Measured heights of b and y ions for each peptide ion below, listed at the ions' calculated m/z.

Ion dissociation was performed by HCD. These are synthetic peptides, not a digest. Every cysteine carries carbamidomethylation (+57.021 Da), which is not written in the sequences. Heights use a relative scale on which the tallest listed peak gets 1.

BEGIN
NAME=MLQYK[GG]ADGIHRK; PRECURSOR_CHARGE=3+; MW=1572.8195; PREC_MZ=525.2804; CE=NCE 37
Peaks
147.113 = 0.080 y1
220.640 = 0.060 y3^2
245.132 = 0.200 b2
303.214 = 0.230 y2
305.693 = 0.160 y5^2
363.206 = 0.040 y6^2
373.190 = 0.090 b3
398.725 = 0.080 y7^2
440.273 = 0.510 y3
519.794 = 0.240 y8^2
553.357 = 0.080 y4
601.325 = 0.380 y9^2
610.378 = 0.880 y5
665.355 = 0.110 y10^2
721.897 = 0.130 y11^2
725.405 = 0.450 y6
796.442 = 1.000 y7
1038.580 = 0.240 y8
1201.644 = 0.190 y9
END

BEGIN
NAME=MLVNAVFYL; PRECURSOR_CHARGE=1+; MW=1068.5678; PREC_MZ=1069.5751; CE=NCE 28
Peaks
245.132 = 0.290 b2
295.165 = 0.100 y2
344.200 = 0.180 b3
458.243 = 0.140 b4
529.280 = 1.000 b5
628.349 = 0.330 b6
775.417 = 0.120 b7
938.535 = 0.320 y8
END

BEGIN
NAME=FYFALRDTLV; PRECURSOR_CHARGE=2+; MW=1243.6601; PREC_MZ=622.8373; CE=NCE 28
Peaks
118.086 = 0.060 y1
231.170 = 0.050 y2
311.139 = 0.310 b2
457.232 = 0.010 b7^2
458.207 = 0.060 b3
467.771 = 0.010 y8^2
507.756 = 0.040 b8^2
529.245 = 0.020 b4
603.346 = 0.090 y5
716.430 = 0.160 y6
787.467 = 0.340 y7
798.430 = 0.020 b6
913.457 = 0.030 b7
934.536 = 1.000 y8
1014.504 = 0.200 b8
1097.599 = 0.100 y9
1127.588 = 0.130 b9
END

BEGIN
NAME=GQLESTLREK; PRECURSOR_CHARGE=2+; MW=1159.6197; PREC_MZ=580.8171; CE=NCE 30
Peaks
147.113 = 0.080 y1
186.087 = 1.000 b2
276.155 = 0.030 y2
299.171 = 0.240 b3
367.214 = 0.010 y6^2
428.214 = 0.060 b4
431.735 = 0.060 y7^2
432.257 = 0.090 y3
488.277 = 0.520 y8^2
545.341 = 0.100 y4
552.306 = 0.030 y9^2
646.388 = 0.140 y5
733.420 = 0.760 y6
862.463 = 0.830 y7
885.479 = 0.050 b8
975.547 = 0.770 y8
1014.521 = 0.060 b9
END

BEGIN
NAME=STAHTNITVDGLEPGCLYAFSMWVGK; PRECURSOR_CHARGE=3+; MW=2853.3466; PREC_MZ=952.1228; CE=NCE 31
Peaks
147.113 = 0.280 y1
204.134 = 0.830 y2
303.203 = 0.600 y3
397.183 = 0.230 b4
489.282 = 0.390 y4
498.231 = 0.330 b5
549.265 = 0.160 b11^2
612.274 = 0.380 b6
620.323 = 0.250 y5
707.354 = 0.640 y6
725.358 = 0.760 b7
758.360 = 0.580 y13^2
826.405 = 0.360 b8
854.423 = 0.460 y7
925.460 = 0.850 y8
1040.501 = 0.290 b10
1088.523 = 0.870 y9
1097.522 = 1.000 b11
1201.607 = 0.250 y10
1210.606 = 0.320 b12
1339.649 = 0.890 b13
1418.660 = 0.220 y12
1515.712 = 0.750 y13
END